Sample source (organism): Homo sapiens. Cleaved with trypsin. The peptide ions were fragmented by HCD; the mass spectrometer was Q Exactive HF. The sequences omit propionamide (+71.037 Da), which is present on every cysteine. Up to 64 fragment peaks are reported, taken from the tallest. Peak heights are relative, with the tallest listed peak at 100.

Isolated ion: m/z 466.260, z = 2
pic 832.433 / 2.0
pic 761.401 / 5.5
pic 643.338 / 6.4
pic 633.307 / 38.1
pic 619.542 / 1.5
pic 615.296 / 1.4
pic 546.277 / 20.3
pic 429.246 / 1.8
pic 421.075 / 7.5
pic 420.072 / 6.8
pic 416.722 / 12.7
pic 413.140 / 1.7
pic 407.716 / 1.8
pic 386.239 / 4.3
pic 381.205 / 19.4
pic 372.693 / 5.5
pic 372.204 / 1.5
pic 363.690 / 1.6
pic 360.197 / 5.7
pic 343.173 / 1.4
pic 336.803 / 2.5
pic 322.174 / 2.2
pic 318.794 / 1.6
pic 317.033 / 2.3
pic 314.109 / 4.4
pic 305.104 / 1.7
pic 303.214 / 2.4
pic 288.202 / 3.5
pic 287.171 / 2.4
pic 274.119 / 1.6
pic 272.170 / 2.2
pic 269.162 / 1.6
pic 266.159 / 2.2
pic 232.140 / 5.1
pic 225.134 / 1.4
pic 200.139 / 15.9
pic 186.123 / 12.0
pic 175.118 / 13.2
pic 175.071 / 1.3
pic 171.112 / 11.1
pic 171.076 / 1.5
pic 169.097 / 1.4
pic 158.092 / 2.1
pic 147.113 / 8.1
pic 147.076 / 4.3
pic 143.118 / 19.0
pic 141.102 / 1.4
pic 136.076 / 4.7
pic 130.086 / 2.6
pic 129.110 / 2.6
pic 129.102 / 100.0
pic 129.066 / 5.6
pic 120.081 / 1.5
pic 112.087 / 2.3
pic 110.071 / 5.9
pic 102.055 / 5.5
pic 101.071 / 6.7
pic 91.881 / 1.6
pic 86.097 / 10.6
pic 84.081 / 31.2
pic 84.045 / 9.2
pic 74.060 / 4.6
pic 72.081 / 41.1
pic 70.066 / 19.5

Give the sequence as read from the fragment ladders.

A neutral mass of 930.505 Da follows from the precursor at m/z 466.260 with charge 2+.

Beginning at water plus a proton (19.018), read the y ions from the C-terminus:
y1 175.118: +156.100 = R
y2 232.140: +57.022 = G
y3 360.197: +128.057 = Q
y4 546.277: +186.080 = W
y5 633.307: +87.030 = S
y6 761.401: +128.094 = K
y7 832.433: +71.032 = A
Whole peptide (MH+) minus the last y ion: 99.08 = V

From the N-terminus, the b series, with one proton (1.007) as its origin:
b2 171.112: +170.105 = possibly A + V, or G + L/I
b4 386.239: +215.127 = possibly K + S

The matching peptide is VAKSWQGR; 930.504 Da is its calculated mass.

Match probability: 99%
Fragment ions:
mz,ion
175.12,y1
232.14,y2
360.20,y3
546.28,y4
633.31,y5
761.40,y6
381.21,y6++
832.43,y7
416.72,y7++
171.11,b2
386.24,b4
158.09,y1-NH3
343.17,y3-NH3
615.30,y5-H2O
372.69,y6-NH3++
407.72,y7-H2O++
143.12,a2
269.16,int AKS-H2O
287.17,int AKS
72.08,imm. V
84.05,imm. Q-NH3
84.08,imm. K-NH3
101.07,imm. Q
112.09,imm. R-NH3